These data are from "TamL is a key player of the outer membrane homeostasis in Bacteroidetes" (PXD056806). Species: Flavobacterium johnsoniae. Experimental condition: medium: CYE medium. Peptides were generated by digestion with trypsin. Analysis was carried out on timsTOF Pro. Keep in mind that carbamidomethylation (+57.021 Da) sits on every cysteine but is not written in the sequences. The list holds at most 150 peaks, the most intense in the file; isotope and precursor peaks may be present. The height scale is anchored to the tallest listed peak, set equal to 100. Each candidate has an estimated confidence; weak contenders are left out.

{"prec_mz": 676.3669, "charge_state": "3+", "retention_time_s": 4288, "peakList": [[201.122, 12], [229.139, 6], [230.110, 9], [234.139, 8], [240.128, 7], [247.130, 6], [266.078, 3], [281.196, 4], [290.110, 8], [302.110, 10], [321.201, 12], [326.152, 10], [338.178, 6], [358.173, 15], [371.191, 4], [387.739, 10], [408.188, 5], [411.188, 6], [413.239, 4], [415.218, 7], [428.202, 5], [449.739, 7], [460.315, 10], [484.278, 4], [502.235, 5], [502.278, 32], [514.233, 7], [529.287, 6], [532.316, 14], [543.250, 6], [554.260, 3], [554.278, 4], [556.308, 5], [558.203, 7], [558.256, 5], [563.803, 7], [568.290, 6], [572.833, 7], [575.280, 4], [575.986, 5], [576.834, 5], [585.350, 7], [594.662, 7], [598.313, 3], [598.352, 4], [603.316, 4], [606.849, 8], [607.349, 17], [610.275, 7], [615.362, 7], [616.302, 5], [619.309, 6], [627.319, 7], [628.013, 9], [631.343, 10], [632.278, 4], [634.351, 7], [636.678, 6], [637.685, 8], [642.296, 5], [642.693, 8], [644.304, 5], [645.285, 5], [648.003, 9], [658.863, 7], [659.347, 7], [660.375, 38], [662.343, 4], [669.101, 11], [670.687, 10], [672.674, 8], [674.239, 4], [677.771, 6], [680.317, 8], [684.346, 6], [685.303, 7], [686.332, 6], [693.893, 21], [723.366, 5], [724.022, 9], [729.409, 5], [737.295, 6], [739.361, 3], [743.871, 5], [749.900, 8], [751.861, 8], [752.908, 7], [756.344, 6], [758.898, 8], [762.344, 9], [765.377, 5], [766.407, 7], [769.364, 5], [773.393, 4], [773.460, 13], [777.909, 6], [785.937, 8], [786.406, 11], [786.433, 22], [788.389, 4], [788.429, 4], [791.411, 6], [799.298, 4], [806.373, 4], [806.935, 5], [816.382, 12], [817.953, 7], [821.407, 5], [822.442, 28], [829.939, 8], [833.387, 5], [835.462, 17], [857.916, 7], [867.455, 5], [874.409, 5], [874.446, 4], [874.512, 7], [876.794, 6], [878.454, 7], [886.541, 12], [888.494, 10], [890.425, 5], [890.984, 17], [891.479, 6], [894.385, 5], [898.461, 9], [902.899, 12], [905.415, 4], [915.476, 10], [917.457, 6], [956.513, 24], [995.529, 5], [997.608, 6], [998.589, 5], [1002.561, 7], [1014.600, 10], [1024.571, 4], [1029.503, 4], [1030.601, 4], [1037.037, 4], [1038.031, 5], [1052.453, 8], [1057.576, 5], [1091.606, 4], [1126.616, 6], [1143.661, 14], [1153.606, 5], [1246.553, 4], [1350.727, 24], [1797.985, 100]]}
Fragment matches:
- b2, 230.110
- b3, 358.173
- int LEQ, 371.191
- int LEQL, 484.278
- y5, 532.316
- b5-NH3, 554.260
- y10-NH3++, 563.803
- y6, 660.375
- p-NH3+++, 670.687
- y7, 773.460
- y14++, 785.937
- y15++, 835.462
- y8, 886.541
- y16-NH3++, 890.984
- y16-NH3++ isotope, 891.479
- y9, 1014.600
- y10-NH3, 1126.616
- y10, 1143.661
- y16, 1797.985
Possible identities: {"TQQVNAELEQLIQTAGKR": "99%"}
Mods: none | Elemental formula: C85H147N27O30 | Share of listed intensity explained: 24% | Bond coverage: 9 of 17 | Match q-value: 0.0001 | Protein's organism: Flavobacterium johnsoniae | Neutral mass: 2026.079 Da | Order not shown by the fragments: T1-Q2, N5-L8, T14-R18